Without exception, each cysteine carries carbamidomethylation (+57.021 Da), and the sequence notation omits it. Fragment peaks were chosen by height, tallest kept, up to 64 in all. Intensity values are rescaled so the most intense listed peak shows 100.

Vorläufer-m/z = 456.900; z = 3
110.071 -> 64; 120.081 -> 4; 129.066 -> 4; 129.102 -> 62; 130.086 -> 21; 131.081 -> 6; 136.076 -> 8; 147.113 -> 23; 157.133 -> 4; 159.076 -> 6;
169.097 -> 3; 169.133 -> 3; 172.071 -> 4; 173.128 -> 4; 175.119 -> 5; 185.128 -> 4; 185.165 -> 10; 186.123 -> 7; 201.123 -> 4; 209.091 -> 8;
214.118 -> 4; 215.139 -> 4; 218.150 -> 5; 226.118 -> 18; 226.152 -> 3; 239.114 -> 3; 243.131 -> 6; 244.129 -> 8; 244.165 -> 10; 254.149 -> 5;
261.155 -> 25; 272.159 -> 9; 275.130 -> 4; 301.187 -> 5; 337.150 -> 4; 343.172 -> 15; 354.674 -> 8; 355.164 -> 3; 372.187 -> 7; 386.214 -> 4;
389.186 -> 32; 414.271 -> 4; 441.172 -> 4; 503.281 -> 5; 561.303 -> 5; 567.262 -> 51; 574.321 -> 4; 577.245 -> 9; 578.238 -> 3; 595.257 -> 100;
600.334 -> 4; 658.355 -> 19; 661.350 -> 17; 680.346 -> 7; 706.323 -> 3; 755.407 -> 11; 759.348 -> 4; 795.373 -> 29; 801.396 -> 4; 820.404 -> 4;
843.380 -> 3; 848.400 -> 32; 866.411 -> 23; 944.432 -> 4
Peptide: RADDHISALENK (99%)
Mods: none; Calculated mass: 1367.6793 Da; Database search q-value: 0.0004; Order not shown by the fragments: R1-D3, D4-H5, L9-E10
Marked peaks: 147.113 [y1], 261.155 [y2], 131.081 [y2++], 503.281 [y4], 574.321 [y5], 661.350 [y6], 343.172 [b3], 595.257 [b5], 354.674 [b6++], 795.373 [b7], 866.411 [b8], 129.102 [y1-H2O], 130.086 [y1-NH3], 244.129 [y2-NH3], 372.187 [y3-H2O], 441.172 [b4-NH3], 577.245 [b5-H2O], 389.186 [b7-H2O++], 848.400 [b8-H2O], 567.262 [a5], 157.133 [int. AL-CO], 159.076 [int. SA], 173.128 [int. IS-CO], 185.128 [int. AL], 201.123 [int. IS], 215.139 [int. LE-CO], 243.131 [int. LE], 254.149 [int. ISA-H2O], 272.159 [int. ISA], 110.071 [imm H]

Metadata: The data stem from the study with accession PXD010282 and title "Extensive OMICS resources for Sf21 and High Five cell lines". Species in the dataset: Spodoptera frugiperda and Trichoplusia ni. The sample: strain: Sf21; material: cells; extract: tryptic peptides, high pH reversed-phase prefractionated; method: MaxQuant Andromeda peak list, HCD FTMS. Digested with trypsin. Fragment m/z values are singly charged equivalents where a charge could be assigned, and as recorded otherwise.